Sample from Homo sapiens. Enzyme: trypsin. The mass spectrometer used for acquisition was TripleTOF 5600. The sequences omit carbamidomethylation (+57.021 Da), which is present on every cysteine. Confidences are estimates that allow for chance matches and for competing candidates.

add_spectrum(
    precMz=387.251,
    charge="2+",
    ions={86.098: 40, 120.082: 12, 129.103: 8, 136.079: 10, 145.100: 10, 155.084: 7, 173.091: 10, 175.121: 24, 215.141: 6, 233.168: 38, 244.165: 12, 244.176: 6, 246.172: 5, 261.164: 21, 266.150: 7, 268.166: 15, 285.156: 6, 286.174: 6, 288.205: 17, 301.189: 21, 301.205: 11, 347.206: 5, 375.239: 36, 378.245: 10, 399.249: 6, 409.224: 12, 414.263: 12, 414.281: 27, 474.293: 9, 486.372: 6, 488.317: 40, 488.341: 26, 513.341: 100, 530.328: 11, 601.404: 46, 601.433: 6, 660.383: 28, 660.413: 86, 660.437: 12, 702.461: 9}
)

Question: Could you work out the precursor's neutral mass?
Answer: From (m/z − 1.00728) × 2 we get 772.487 Da.

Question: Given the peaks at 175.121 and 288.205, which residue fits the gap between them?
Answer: A residue mass of 113.084, that of leucine or isoleucine (L/I), matches the observed gap of 113.084.

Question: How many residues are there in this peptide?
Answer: Number of residues: 7.

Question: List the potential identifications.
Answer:
1. ATLLSLR (almost certain, 99%)

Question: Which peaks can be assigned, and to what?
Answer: 601.40 -> y5+, 488.32 -> y4+, 86.10 -> imm. L/I, 375.24 -> y3+, 175.12 -> y1+, 288.21 -> y2+, 268.17 -> b3-H2O+, 301.21 -> y5++, 145.10 -> a2+, 173.09 -> b2+, 378.25 -> p-H2O++, 702.46 -> y6+, 155.08 -> b2-H2O+, 286.17 -> b3+

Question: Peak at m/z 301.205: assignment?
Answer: The ion y5++ gives the peak at m/z 301.205; it corresponds to the last 5 residues (LLSLR), charge 2+.

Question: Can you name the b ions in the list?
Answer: b2 and b3.